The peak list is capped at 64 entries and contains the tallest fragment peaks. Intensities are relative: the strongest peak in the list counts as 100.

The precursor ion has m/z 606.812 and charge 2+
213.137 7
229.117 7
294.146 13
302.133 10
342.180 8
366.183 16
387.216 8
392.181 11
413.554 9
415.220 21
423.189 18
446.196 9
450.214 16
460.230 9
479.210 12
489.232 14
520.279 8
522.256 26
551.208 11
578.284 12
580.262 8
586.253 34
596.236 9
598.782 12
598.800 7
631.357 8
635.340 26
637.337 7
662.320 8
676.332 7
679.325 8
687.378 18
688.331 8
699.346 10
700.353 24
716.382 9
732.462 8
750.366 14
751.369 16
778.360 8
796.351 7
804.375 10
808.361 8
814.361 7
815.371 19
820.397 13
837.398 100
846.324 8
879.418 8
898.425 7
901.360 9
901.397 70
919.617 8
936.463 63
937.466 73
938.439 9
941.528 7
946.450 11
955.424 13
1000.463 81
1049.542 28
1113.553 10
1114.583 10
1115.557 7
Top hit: VLVSDLYEM(ox)K - 0.99
PTMs: oxidation on M9 | Formula: C54H89N11O18S | Explained intensity: 59% | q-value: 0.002 | Precursor neutral mass: 1211.609 Da
Interpreted peaks: 294.146: y(2), 302.133: int(VSD), 392.181: int(DLY), 415.220: int(LVSD), 423.189: y(3), 479.210: int(SDLY), 522.256: y(4)-64, 586.253: y(4), 635.340: y(5)-64, 699.346: y(5), 750.366: y(6)-64, 796.351: y(6)-18, 814.361: y(6), 837.398: y(7)-64, 901.397: y(7), 936.463: y(8)-64, 937.466: y(8)-64 M+1, 1000.463: y(8), 1049.542: y(9)-64, 1113.553: y(9)

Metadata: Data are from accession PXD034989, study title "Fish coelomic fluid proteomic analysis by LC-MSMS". Protease: trypsin. The instrument was timsTOF Pro.